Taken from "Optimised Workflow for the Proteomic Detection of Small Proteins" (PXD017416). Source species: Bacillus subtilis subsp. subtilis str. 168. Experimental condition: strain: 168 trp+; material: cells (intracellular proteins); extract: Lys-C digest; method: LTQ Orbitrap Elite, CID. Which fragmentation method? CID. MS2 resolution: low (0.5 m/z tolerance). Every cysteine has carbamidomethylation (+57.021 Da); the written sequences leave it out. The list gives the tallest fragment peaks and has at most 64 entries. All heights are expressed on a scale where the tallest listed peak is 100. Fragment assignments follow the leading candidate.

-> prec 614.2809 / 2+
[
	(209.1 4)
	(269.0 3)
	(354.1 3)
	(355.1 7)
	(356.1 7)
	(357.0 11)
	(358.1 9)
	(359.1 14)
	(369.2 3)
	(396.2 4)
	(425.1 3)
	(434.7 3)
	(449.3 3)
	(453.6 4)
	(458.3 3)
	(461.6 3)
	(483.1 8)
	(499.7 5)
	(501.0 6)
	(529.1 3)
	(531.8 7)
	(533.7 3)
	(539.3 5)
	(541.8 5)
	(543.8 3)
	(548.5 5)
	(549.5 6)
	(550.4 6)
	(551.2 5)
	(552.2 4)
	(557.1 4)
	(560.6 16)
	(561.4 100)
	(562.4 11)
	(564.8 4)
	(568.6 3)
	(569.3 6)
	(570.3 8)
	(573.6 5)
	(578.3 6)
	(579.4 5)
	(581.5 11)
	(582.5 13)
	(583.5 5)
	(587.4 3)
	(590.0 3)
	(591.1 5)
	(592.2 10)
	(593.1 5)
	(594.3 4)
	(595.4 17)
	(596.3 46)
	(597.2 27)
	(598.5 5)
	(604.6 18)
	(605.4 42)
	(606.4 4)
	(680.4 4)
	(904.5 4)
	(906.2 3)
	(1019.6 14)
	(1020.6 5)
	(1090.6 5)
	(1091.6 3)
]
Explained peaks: 605.4 precursor-H2O^2+, 1019.6 y9, 581.5 b5, 1090.6 y10, 1020.6 y9 13C, 680.4 b6, 209.1 b2, 904.5 y8, 425.1 a4, 1091.6 y10 13C
Top hit: HADEQVNEASK (prob. 70%); alternatively other (prob. 30%)
Neutral mass: 1226.547 Da